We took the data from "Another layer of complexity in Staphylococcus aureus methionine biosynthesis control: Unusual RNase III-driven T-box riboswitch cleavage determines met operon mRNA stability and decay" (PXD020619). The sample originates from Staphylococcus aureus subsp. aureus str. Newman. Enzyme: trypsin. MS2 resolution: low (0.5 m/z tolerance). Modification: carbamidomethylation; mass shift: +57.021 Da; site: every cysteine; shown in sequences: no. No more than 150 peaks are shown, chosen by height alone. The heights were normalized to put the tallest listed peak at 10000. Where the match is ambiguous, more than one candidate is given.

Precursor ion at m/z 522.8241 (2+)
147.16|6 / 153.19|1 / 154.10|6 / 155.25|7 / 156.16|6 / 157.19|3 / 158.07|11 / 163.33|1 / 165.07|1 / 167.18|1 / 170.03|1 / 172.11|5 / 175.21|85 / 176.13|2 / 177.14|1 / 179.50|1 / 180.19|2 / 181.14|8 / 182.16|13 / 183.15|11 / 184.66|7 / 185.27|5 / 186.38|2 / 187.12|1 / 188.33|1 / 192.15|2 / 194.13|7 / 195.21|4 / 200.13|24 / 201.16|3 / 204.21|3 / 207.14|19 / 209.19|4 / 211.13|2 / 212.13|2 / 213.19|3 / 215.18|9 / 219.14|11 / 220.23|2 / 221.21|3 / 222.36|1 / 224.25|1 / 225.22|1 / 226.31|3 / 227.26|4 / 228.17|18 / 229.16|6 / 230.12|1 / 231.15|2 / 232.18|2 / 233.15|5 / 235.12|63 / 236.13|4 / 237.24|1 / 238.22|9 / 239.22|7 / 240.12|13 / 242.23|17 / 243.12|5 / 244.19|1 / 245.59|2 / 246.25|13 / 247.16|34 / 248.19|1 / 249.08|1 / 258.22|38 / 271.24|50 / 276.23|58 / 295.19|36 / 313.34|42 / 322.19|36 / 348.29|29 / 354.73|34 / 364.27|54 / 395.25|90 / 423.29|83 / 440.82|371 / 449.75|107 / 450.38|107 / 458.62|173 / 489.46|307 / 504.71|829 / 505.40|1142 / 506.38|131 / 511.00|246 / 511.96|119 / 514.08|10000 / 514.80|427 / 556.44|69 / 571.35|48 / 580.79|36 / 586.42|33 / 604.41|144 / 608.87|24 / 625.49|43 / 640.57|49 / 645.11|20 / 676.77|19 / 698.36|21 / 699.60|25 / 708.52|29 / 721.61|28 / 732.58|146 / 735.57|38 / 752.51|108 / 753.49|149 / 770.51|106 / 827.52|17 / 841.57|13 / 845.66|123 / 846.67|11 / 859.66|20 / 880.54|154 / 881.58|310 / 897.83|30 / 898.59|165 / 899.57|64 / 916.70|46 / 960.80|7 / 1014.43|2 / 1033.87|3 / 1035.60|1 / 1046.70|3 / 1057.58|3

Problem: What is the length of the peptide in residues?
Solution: Residue count: 9.

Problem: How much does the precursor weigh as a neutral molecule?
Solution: Subtract 1.00728 from the m/z and multiply the result by 2: 1043.634 Da.

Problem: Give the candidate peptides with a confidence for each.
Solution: QAIKDTIKK (0.99)

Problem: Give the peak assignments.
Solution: 440.82 = b(8)-H2O²⁺ | 489.46 = y(4) | 514.08 = prec-H2O²⁺ | 514.80 = prec-NH3²⁺ | 881.58 = b(8)-NH3